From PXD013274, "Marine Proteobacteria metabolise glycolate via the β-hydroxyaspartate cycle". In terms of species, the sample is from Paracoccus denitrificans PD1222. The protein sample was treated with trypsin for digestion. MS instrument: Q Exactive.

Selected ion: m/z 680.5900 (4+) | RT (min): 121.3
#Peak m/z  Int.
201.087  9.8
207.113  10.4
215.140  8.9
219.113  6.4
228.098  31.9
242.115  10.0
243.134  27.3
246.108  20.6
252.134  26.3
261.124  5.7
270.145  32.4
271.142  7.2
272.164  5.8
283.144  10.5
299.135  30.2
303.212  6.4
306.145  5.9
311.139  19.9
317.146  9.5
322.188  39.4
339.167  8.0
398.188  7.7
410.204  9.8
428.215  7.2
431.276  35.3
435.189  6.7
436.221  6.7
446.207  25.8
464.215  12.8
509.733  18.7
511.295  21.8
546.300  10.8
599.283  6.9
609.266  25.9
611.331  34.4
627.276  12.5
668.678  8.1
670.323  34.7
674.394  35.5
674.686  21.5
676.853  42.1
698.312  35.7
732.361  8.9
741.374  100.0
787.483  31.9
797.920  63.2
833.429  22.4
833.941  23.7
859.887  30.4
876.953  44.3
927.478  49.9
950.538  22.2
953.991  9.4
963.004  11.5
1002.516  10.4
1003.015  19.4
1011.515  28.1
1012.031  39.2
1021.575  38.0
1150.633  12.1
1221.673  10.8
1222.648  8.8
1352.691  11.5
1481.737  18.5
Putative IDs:
- TGSAFYAPATSAIEMAEAYLKDQKR [99%]
Modified residues: none | Precursor error: -0.5 ppm | Share of listed intensity explained: 83% | Backbone bonds with an ion: 21 of 24 | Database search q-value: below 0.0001 | From protein: Malate dehydrogenase (mdh, A1AZH9) | Protein positions: 228-252 | Observed mass: 2718.331 Da
Interpreted peaks: 201.09 = int. AE; 215.14 = int. IE-CO; 219.11 = int. AF; 228.10 = b3-H2O; 243.13 = int. IE; 246.11 = b3; 252.13 = int. PAT-H2O; 270.15 = int. PAT; 283.14 = int. FY-CO; 299.14 = b4-H2O; 303.21 = y2; 306.15 = int. SAF; 311.14 = int. FY; 317.15 = b4; 428.22 = int. PATSA; 431.28 = y3; 435.19 = int. AEAY; 436.22 = a5; 446.21 = b5-H2O; 464.22 = b5; 511.30 = y8 2+; 546.30 = y4; 599.28 = a6; 609.27 = b6-H2O; 611.33 = y10 2+; 627.28 = b6; 670.32 = a7; 674.39 = y5; 674.69 = y18 3+; 676.85 = y11 2+; 698.31 = b7; 732.36 = y12-H2O 2+; 741.37 = y12 2+; 787.48 = y6; 797.92 = y13 2+; 833.43 = y14 2+; 876.95 = y15 2+; 927.48 = y16 2+; 950.54 = y7; 953.99 = y17-H2O 2+; 963.00 = y17 2+; 1002.52 = y18-H2O 2+; 1003.02 = y18-NH3 2+; 1011.52 = y18 2+; 1021.58 = y8; 1150.63 = y9; 1221.67 = y10; 1352.69 = y11; 1481.74 = y12